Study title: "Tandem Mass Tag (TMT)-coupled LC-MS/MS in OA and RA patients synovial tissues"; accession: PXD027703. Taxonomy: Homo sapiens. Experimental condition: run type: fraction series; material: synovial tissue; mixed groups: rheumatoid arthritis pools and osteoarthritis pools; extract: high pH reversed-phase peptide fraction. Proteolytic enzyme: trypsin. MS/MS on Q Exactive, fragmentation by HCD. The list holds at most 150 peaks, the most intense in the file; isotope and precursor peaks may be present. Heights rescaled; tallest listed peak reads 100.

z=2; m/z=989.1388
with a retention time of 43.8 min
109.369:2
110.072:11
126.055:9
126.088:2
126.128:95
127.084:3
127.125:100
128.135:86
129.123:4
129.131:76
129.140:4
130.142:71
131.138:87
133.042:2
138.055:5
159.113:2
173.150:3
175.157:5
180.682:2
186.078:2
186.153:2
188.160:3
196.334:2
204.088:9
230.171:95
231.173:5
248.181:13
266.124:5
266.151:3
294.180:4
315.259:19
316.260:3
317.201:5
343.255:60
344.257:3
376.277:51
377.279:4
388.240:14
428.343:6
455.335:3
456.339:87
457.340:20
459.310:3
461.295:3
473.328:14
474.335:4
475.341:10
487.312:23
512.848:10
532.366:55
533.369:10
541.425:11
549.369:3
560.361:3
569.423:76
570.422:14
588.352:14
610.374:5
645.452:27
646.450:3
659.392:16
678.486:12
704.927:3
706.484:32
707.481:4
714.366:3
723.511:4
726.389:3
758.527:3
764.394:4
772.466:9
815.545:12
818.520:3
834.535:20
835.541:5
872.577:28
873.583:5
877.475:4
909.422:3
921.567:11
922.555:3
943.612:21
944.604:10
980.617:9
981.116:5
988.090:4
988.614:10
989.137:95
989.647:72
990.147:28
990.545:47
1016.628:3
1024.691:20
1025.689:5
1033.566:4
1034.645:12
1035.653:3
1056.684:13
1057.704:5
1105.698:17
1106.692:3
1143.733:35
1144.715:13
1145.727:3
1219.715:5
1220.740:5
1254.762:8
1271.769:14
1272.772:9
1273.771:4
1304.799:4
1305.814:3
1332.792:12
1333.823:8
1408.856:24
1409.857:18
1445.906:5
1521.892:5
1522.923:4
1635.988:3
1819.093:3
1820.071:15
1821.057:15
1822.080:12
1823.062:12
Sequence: [+229.1629]-LLIHQSLAGGIIGVK[+229.1629]
Reliability: very high, 99%
Mods: a TMT 6/10/11-plex tag on the N-terminus and a TMT 6/10/11-plex tag on K15; Elemental formula: C86[13C]8H163N21[15N]2O22; Monoisotopic mass: 1976.2552 Da; Error: +4.0 ppm; Cleavages seen: 14 of 14; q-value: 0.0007; Protein's organism: Homo sapiens; Order not shown by the fragments: none
Fragment assignments:
y1 +K[+229.1629]	376.277
y2 +V	475.341
y3 +G	532.366
y4 +I	645.452
y5 +I	758.527
y6 +G	815.545
y7 +G	872.577
y8 +A	943.612
y9 +L	1056.684
y10 +S	1143.733
y11 +Q	1271.769
y12 +H	1408.856
y12 2+	704.927
b1 +[+229.1629]-L	343.255
b2 +L	456.339
b3 +I	569.423
b4 +H	706.484
b5 +Q	834.535
b6 +S	921.567
b7 +L	1034.645
b8 +A	1105.698
b10 +GG	1219.715
b10 2+	610.374
b12 +II	1445.906
y11-NH3	1254.762
b7-H2O	1016.628
b9-H2O	1144.715
a1	315.259
a2	428.343
a3	541.425
a4	678.486
parent-NH3 2+	980.617
parent 2+	989.137
internal-HQ	266.124
immonium H	110.072
whole tag	230.171
reporter	126.128
reporter	127.125
reporter	128.135
reporter	129.131
reporter	129.140
reporter	130.142
reporter	131.138
whole tag isotope	231.173
a1 isotope	316.260
b1 isotope	344.257
y1 isotope	377.279
b2 isotope	457.340
y3 isotope	533.369
b3 isotope	570.422
y4 isotope	646.450
b4 isotope	707.481
b5 isotope	835.541
y7 isotope	873.583
parent-NH3 2+ isotope	981.116
parent 2+ isotope	989.647
parent 2+ 2nd isotope	990.147
b7 isotope	1035.653
b8 isotope	1106.692
b9-H2O isotope	1145.727
y11 isotope	1272.772
y11 2nd isotope	1273.771
y12 isotope	1409.857